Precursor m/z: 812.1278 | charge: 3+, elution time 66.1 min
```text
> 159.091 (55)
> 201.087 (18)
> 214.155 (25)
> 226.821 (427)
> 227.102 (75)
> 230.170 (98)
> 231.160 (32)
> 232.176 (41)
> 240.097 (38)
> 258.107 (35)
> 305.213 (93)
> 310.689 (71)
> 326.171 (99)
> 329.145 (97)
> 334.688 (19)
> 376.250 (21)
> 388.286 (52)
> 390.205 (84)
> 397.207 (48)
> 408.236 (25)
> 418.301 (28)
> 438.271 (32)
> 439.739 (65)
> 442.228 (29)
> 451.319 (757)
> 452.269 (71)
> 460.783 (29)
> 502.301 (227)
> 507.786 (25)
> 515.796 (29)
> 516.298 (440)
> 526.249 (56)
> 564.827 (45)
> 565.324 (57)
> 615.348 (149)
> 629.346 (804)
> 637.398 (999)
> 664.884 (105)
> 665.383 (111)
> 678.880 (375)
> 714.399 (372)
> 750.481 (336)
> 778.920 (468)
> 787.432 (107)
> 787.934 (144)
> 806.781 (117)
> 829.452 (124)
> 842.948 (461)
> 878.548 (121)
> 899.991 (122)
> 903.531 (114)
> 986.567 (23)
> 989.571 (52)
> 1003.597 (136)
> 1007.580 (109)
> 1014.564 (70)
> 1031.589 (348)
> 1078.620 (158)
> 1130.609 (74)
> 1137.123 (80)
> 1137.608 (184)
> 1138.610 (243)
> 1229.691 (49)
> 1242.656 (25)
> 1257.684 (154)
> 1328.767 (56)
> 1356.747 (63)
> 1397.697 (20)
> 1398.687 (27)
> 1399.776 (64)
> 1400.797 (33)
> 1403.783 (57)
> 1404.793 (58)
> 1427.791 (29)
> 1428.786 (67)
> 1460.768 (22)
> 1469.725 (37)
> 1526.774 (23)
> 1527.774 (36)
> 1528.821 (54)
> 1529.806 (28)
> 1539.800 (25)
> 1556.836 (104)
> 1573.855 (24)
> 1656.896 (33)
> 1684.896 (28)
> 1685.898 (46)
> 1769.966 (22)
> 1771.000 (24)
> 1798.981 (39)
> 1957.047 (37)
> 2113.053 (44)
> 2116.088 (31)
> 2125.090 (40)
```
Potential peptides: {"(tmtpro)-RLNSQQPEVAEQLWK(tmtpro)": "99%"}
Molecular formula: C96[13C]14H178N26[15N]4O31
Calculated monoisotopic mass: 2433.3625 Da
Measured neutral mass: 2433.362 Da
Peak annotations: 451.319 [y1]; 637.398 [y2]; 750.481 [y3]; 878.548 [y4]; 1007.580 [y5]; 1078.620 [y6]; 1403.783 [y9]; 231.160 [b1^2]; 903.531 [b5]; 452.269 [b5^2]; 1031.589 [b6]; 516.298 [b6^2]; 564.827 [b7^2]; 1257.684 [b8]; 629.346 [b8^2]; 1356.747 [b9]; 678.880 [b9^2]; 1427.791 [b10]; 714.399 [b10^2]; 1556.836 [b11]; 778.920 [b11^2]; 1684.896 [b12]; 842.948 [b12^2]; 310.689 [y2-NH3^2]; 989.571 [y5-H2O]; 1957.047 [y14-NH3]; 1014.564 [b6-NH3]; 507.786 [b6-NH3^2]; 1539.800 [b11-NH3]; 1003.597 [a6]; 1229.691 [a8]; 1656.896 [a12]; 201.087 [AE internal]; 227.102 [PE internal]; 240.097 [EQ-H2O internal]; 258.107 [EQ internal]; 326.171 [PEV internal]; 329.145 [AEQ internal]; 397.207 [PEVA internal]; 442.228 [AEQL internal]; 526.249 [PEVAE internal]; 159.091 [W immonium]; 305.213 [cleaved tag]; 565.324 [b7^2 M+1]; 1404.793 [y9 M+1]; 1685.898 [b12 M+1]

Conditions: Enzymatic digestion was performed using trypsin. Spectrometer: Orbitrap Fusion Lumos.